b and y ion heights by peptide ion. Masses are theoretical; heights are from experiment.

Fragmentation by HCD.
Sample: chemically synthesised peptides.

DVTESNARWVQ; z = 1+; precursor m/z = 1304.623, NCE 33
147.076  71 y1; 215.103  62 b2; 246.145  26 y2; 316.150  93 b3; 432.224  71 y3;
445.193  100 b4; 532.225  71 b5; 588.325  118 y4; 646.268  49 b6; 659.362  202 y5;
717.305  233 b7; 773.405  74 y6; 860.437  681 y7; 873.406  601 b8; 989.480  68 y8;
1059.485  196 b9; 1090.528  36 y9; 1158.554  370 b10; 1189.596  999 y10

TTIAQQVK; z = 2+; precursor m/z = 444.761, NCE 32
147.113  95 y1; 203.103  384 b2; 246.181  72 y2; 287.171  7 y5 2+; 316.187  15 b3;
343.713  40 y6 2+; 374.240  123 y3; 387.224  6 b4; 502.298  163 y4; 573.336  999 y5;
686.420  827 y6; 787.467  97 y7

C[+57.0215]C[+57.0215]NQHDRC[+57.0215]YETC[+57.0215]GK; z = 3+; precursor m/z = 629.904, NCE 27
204.134  177 y2; 321.069  276 b2; 537.229  326 y8 2+; 594.742  336 y9 2+; 663.272  405 y10 2+;
727.301  107 y11 2+; 762.774  100 b11 2+; 784.322  999 y12 2+; 815.256  90 b6; 842.790  137 b12 2+;
864.338  178 y13 2+; 871.300  304 b13 2+

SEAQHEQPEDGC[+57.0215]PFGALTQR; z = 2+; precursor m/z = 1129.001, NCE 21
175.119  119 y1; 303.178  56 y2; 404.225  104 y3; 553.237  153 b5; 645.368  59 y6;
682.279  371 b6; 810.338  919 b7; 889.489  195 y8; 921.415  274 y16 2+; 985.445  114 y17 2+;
1020.963  288 y18 2+; 1036.433  63 b9; 1106.541  999 y10; 1151.460  969 b10; 1221.568  66 y11;
1368.512  155 b12; 1447.663  635 y13; 1575.722  152 y14; 1612.633  67 b14; 1704.765  92 y15